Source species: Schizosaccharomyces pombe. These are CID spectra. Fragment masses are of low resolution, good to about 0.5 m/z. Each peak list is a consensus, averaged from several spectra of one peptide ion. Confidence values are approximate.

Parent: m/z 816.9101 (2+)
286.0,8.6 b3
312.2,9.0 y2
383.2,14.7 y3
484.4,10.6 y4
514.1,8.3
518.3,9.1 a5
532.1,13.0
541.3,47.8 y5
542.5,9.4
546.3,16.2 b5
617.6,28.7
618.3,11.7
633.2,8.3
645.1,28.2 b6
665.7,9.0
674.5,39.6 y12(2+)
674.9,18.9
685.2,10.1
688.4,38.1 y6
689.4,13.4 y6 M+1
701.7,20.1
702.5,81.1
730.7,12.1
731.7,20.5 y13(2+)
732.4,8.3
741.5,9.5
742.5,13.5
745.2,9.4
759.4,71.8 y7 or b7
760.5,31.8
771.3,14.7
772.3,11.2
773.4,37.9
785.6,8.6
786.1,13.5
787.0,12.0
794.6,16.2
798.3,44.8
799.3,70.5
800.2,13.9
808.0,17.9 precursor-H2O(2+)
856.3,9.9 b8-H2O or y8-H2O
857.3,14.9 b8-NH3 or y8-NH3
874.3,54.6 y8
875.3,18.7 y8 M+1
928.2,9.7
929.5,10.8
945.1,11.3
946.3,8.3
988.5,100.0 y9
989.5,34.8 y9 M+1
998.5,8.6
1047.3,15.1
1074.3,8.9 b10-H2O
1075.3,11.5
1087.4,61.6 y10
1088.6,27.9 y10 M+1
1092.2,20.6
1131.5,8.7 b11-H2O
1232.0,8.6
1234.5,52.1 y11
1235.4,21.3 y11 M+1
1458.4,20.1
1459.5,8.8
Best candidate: LGDIFVNDAFGTAHR [99%]
PTMs: none | Elemental formula: C73H109N21O22 | Theoretical neutral mass: 1631.8056 Da | Intensity explained: 53% | Protein: Phosphoglycerate kinase (pgk1, O60101) | Protein positions: 155-169 | Residues whose order the peaks leave open: L1-G2, D8-A9, H14-R15